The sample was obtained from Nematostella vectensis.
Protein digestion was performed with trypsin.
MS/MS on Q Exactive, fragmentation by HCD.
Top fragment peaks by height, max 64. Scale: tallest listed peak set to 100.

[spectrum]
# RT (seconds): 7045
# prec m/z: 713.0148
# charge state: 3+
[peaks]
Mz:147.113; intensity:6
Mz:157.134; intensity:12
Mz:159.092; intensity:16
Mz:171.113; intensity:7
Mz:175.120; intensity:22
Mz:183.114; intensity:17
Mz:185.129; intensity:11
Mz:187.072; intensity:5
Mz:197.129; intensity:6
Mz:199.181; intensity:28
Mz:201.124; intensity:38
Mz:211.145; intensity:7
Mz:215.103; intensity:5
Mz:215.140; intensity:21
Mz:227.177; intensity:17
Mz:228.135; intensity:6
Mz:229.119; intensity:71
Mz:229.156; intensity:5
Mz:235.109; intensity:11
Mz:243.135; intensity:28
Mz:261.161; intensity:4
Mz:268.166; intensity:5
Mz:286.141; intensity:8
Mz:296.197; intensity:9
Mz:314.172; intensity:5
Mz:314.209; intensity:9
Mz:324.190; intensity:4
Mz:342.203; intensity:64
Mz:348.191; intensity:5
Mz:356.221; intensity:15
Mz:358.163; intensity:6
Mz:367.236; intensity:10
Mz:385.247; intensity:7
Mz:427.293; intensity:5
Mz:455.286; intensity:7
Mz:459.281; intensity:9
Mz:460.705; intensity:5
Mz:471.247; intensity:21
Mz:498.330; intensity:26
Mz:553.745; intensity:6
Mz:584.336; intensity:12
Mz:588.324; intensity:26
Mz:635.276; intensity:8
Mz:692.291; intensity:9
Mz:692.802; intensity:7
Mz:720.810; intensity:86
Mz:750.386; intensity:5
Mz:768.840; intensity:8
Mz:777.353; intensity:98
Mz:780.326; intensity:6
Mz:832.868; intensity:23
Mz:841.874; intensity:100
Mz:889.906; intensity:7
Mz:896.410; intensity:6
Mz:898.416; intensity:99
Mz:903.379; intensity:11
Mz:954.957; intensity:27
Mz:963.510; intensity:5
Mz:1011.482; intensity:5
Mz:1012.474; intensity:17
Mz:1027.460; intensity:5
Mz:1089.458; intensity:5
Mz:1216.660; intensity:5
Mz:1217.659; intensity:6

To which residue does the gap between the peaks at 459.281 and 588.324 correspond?
They sit 129.043 apart, and that matches glutamate (E) (residue mass 129.043).

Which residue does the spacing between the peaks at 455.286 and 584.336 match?
The residue mass of glutamate (E) is 129.043, which matches the gap of 129.050.

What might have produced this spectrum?
LDILEIGNYWGC[Carbamidomethyl]DEGARR (prob. 0.99)

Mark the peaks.
immonium W (159.092); int. IG (171.113); y1 (175.120); int. EG (187.072); int. IL-28 (199.181); a2 (201.124); int. LE-28 (215.140); int. IL (227.177); b2 (229.119); int. LE (243.135); a3 (314.209); b3-18 (324.190); b3 (342.203); int. ILE (356.221); a4 (427.293); b4 (455.286); y4 (459.281); y8^2 (460.705); int. DILE (471.247); y9^2 (553.745); b5 (584.336); y5 (588.324); y10^2 (635.276); y12^2 (720.810); y13-17^2 (768.840); y13^2 (777.353); y14-18^2 (832.868); y14^2 (841.874); y15-17^2 (889.906); y15^2 (898.416); y8-17 (903.379); y16^2 (954.957); y17^2 (1012.474); y9-17 (1089.458)

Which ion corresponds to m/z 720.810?
The annotation at m/z 720.810 is y12^2, which stands for the last 12 residues (GNYWGCDEGARR), charge 2+.

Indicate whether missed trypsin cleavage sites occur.
The number of missed sites is 1: after R17.

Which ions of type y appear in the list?
y1, y4, y5, y8, y9, y10, y12, y13, y14, y15, y16 and y17.